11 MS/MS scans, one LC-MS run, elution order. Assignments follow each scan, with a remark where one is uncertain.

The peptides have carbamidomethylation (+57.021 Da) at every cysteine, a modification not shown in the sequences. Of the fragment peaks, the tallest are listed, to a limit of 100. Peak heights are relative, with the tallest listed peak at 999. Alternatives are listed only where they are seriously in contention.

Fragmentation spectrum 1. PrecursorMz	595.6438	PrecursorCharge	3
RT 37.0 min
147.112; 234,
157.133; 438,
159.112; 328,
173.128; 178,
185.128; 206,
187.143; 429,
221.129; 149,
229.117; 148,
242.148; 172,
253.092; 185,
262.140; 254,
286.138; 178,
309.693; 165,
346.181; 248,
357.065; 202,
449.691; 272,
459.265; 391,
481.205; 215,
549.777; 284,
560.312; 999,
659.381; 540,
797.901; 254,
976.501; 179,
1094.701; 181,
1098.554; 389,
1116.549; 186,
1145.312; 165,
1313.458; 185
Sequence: AIAGLDQPDSGTVTINGR
Reliability: 0.90
Also possible: none close
Formula: C74H125N23O28
Bond coverage: 6 of 17
Protein: Sulfate ABC transporter, ATP-binding protein (cysA, A0R0W4)
Measured neutral mass: 1783.910 Da
Fragment assignments: y3 = 346.181 | y4 = 459.265 | y5 = 560.312 | y6 = 659.381 | y11 = 1116.549 | b2 = 185.128 | y11-H2O = 1098.554 | y11-H2O++ = 549.777 | a2 = 157.133 | LD internal = 229.117 | IAG internal = 242.148 | GLD internal = 286.138

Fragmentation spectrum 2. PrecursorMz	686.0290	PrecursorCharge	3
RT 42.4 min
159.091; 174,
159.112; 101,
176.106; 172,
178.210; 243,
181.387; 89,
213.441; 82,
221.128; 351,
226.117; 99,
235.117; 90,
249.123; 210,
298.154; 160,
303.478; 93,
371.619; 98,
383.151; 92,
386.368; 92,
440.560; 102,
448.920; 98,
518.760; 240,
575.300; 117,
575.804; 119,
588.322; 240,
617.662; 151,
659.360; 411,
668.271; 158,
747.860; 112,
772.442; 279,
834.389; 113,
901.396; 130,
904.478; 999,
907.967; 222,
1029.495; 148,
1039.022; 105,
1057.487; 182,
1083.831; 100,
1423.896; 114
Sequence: FTPTRPGAGQEAAIAWLNR
Reliability: 0.60
Also possible: none close
Measured neutral mass: 2055.065 Da
Fragment assignments: y4 = 588.322 | y5 = 659.360 | y6 = 772.442 | y17++ = 904.478 | b2 = 249.123 | a2 = 221.128 | PGA internal = 226.117 | immonium W = 159.091

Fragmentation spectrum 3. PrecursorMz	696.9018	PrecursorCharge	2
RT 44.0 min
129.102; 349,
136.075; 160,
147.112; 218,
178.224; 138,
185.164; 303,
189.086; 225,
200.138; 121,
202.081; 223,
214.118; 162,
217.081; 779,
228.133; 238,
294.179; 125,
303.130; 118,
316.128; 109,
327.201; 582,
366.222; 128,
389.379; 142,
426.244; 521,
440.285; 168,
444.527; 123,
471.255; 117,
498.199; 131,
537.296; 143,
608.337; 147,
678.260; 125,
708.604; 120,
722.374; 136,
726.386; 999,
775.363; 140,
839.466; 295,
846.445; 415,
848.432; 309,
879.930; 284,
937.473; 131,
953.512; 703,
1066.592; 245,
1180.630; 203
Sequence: VLNLNISNVPGPR
Reliability: 0.99
Also possible: none close
Formula: C61H105N19O18
Bond coverage: 6 of 12
Protein: Diacylglycerol O-acyltransferase (MSMEI_0283, I7G2T9)
Measured neutral mass: 1391.789 Da
Fragment assignments: y4 = 426.244 | y7 = 726.386 | y8 = 839.466 | y9 = 953.512 | y10 = 1066.592 | y11 = 1180.630 | b3 = 327.201 | b4 = 440.285 | b5-NH3 = 537.296 | a2 = 185.164 | LN-CO internal = 200.138 | SN internal = 202.081 | NV internal = 214.118 | LN internal = 228.133

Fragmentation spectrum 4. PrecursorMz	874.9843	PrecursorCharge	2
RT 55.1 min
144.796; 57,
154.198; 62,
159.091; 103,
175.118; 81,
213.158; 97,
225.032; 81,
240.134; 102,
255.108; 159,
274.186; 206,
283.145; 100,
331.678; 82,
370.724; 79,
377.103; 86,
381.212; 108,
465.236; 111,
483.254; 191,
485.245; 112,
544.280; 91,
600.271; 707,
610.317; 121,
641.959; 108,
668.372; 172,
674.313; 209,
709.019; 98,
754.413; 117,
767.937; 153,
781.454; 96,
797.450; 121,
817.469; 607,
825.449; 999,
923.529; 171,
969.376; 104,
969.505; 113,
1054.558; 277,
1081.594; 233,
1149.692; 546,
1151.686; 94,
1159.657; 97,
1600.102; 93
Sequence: DRVNDILAALPAPERV
Reliability: 0.90
Also possible: none close
Formula: C76H129N23O24
Bond coverage: 7 of 15
Measured neutral mass: 1747.954 Da
Fragment assignments: y2 = 274.186 | y6 = 668.372 | y7 = 781.454 | y9 = 923.529 | y11 = 1149.692 | y15++ = 817.469 | b4 = 485.245 | b5 = 600.271 | b10 = 1081.594 | y4-NH3 = 483.254 | b2-NH3 = 255.108

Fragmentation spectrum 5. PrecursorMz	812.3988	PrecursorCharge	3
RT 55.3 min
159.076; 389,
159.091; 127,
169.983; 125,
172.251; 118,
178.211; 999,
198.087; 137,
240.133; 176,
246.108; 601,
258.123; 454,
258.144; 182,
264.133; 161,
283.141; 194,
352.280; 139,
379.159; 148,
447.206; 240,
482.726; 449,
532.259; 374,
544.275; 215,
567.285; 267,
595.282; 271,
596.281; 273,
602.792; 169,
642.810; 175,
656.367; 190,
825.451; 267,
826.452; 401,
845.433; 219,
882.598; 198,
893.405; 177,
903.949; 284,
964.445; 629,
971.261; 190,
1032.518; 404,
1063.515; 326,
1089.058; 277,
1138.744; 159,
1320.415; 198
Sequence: SGAHLTPDNAVGTVTFQQYLASGT
Reliability: 0.60
Also possible: none close
Measured neutral mass: 2434.175 Da
Fragment assignments: b6 = 567.285 | b9 = 893.405 | b9++ = 447.206 | b10 = 964.445 | b10++ = 482.726 | b11 = 1063.515 | b11++ = 532.259 | y2-H2O = 159.076 | y3-H2O = 246.108 | b3-H2O = 198.087 | VGT-H2O internal = 240.133 | VGT internal = 258.144

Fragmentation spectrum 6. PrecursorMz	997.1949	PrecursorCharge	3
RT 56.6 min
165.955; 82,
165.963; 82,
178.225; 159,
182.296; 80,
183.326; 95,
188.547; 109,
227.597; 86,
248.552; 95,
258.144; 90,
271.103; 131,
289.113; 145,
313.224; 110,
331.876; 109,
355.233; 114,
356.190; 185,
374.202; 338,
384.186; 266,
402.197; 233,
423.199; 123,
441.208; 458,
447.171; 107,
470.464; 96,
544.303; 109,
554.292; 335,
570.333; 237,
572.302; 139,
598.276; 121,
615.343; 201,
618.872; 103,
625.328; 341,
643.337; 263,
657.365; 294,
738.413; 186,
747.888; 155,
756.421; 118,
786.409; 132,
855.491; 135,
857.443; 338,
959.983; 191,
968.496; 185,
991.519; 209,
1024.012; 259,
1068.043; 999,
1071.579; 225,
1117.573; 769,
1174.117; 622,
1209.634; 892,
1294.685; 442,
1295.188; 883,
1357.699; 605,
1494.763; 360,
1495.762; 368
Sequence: SGSGLGLALVAQQAELHGGTATLAESPLGGAR
Reliability: 0.90
Also possible: none close
Formula: C127H213N39O44
Bond coverage: 14 of 31
Protein: histidine kinase (MSMEG_5663, A0R408)
Measured neutral mass: 2988.563 Da
Fragment assignments: y6 = 570.333 | y7 = 657.365 | y8 = 786.409 | y9 = 857.443 | y11 = 1071.579 | y15 = 1357.699 | y16 = 1494.763 | y16++ = 747.888 | y20++ = 968.496 | y22++ = 1068.043 | y23++ = 1117.573 | y24++ = 1174.117 | y25++ = 1209.634 | y27++ = 1294.685 | b4 = 289.113 | b5 = 402.197 | b7 = 572.302 | b8 = 643.337 | b9 = 756.421 | b10 = 855.491 | y20-NH3++ = 959.983 | y21-NH3++ = 1024.012 | b4-H2O = 271.103 | b5-H2O = 384.186 | b6-H2O = 441.208 | b7-H2O = 554.292 | b8-H2O = 625.328 | b9-H2O = 738.413 | a5 = 374.202 | a7 = 544.303 | a8 = 615.343 | precursor-NH3+++ = 991.519 | SGL internal = 258.144 | LGLA internal = 355.233 | y27++ iso1 = 1295.188 | y16 iso1 = 1495.762

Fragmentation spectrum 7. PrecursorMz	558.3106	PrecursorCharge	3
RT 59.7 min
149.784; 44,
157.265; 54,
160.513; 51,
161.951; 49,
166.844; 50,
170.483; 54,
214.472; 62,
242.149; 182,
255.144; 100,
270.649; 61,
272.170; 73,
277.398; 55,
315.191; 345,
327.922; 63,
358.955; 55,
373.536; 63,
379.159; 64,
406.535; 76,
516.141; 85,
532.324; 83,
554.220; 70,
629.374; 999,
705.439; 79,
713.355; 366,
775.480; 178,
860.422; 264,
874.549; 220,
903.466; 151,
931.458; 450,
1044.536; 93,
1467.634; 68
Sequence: RLDEAAGFAIPFLPR
Reliability: 0.90
Also possible: none close
Formula: C78H121N21O20
Bond coverage: 6 of 14
Protein: histidine kinase (MSMEG_5663, A0R408)
Measured neutral mass: 1671.910 Da
Fragment assignments: y2 = 272.170 | y4 = 532.324 | y5 = 629.374 | y5++ = 315.191 | b7 = 713.355 | b8 = 860.422 | b9 = 931.458 | b10 = 1044.536 | y2-NH3 = 255.144 | a9 = 903.466

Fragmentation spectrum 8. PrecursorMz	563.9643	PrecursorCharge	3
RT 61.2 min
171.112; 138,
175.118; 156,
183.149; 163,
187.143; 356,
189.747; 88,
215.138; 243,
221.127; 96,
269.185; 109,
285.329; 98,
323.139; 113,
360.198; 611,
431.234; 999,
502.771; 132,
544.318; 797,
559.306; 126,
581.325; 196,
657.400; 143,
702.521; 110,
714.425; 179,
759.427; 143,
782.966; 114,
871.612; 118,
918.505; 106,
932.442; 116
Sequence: TLLGEFADEGLLAGQR
Reliability: 0.90
Also possible: none close
Formula: C74H120N20O25
Bond coverage: 7 of 15
Protein: NAD dependent epimerase/dehydratase (MSMEI_4183, I7FGV5)
Measured neutral mass: 1688.871 Da
Fragment assignments: y1 = 175.118 | y3 = 360.198 | y4 = 431.234 | y5 = 544.318 | y6 = 657.400 | y7 = 714.425 | b2 = 215.138 | a2 = 187.143 | LG internal = 171.112

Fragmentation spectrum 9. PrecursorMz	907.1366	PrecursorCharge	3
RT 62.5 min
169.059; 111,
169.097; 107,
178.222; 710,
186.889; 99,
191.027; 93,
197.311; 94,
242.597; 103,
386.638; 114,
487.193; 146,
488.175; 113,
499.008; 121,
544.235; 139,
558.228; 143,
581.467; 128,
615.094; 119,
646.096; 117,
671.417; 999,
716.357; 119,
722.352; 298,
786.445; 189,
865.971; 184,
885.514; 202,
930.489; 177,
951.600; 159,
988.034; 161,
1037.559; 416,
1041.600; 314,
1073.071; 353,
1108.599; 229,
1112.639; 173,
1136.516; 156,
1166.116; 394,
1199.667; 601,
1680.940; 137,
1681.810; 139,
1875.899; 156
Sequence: GQGFNAATLEFGDLVSAGVVDPAKVTR
Reliability: 0.90
Also possible: none close
Formula: C120H191N33O39
Bond coverage: 11 of 26
Protein: Chaperonin GroEL 1 (groEL1, A0QSS4)
Measured neutral mass: 2718.388 Da
Fragment assignments: y6 = 671.417 | y7 = 786.445 | y8 = 885.514 | y10 = 1041.600 | y11 = 1112.639 | y12 = 1199.667 | y17++ = 865.971 | y18++ = 930.489 | y20++ = 1037.559 | y21++ = 1073.071 | y22++ = 1108.599 | b2-NH3 = 169.059 | b5-NH3 = 487.193 | b6-NH3 = 558.228 | PA internal = 169.097

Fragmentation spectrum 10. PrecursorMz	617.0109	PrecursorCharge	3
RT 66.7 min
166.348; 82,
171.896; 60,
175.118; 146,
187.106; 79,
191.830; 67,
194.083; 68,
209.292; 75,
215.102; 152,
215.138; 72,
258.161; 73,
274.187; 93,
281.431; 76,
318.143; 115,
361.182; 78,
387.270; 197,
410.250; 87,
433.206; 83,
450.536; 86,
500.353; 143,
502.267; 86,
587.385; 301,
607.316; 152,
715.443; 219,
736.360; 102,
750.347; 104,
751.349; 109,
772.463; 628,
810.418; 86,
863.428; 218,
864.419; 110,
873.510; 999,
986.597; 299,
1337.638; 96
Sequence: VDFAGPYLITGQSLLVR
Reliability: 0.99
Also possible: none close
Formula: C86H137N21O24
Bond coverage: 12 of 16
Protein: Glutamate binding protein (MSMEG_2727, A0QVX3)
Measured neutral mass: 1848.011 Da
Fragment assignments: y1 = 175.118 | y2 = 274.187 | y3 = 387.270 | y4 = 500.353 | y5 = 587.385 | y6 = 715.443 | y7 = 772.463 | y8 = 873.510 | y9 = 986.597 | b2 = 215.102 | b4 = 433.206 | b7 = 750.347 | b8 = 863.428 | a2 = 187.106 | IT internal = 215.138 | GPY internal = 318.143

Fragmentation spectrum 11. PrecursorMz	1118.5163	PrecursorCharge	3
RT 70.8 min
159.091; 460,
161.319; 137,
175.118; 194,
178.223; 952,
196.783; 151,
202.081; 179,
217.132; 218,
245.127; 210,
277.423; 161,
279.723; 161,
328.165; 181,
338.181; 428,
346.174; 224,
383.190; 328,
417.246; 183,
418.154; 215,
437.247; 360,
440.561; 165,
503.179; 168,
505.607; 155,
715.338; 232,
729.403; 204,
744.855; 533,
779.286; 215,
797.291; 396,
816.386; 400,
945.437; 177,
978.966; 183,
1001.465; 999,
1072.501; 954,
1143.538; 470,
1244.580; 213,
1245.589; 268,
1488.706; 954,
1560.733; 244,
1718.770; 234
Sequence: NSDTSEYPVADLTGWSAAPFTAAGQTYDVYR
Reliability: 0.90
Also possible: none close
Formula: C149H213N37O52
Bond coverage: 13 of 30
Protein: Dienelactone hydrolase family protein (MSMEG_5236, A0R2U5)
Measured neutral mass: 3352.527 Da
Fragment assignments: y1 = 175.118 | y2 = 338.181 | y3 = 437.247 | y5 = 715.338 | y6 = 816.386 | y8 = 1001.465 | y9 = 1072.501 | y10 = 1143.538 | y11 = 1244.580 | y13 = 1488.706 | y13++ = 744.855 | b2 = 202.081 | b4 = 418.154 | b7 = 797.291 | b7-H2O = 779.286 | PF-CO internal = 217.132 | PF internal = 245.127 | PFT-H2O internal = 328.165 | PFT internal = 346.174 | PVAD internal = 383.190 | immonium W = 159.091 | y11 iso1 = 1245.589

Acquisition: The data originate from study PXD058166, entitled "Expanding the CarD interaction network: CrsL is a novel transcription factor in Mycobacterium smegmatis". The sample was sourced from Mycolicibacterium smegmatis. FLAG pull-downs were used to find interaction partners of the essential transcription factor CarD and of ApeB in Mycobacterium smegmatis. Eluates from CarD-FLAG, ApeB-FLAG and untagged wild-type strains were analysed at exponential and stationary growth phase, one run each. Experimental condition: material: cells; genotype: ApeB-FLAG; treatment: anhydrotetracycline induction; dose: 10 ng/mL anhydrotetracycline; time: stationary phase (24 h); medium: Middlebrook 7H9 with 0.2% glycerol and 0.05% Tween 80; extract: anti-FLAG immunoprecipitation eluate. The proteins underwent trypsin digestion. Instrument used: Orbitrap Fusion Lumos. Fragmentation used: HCD.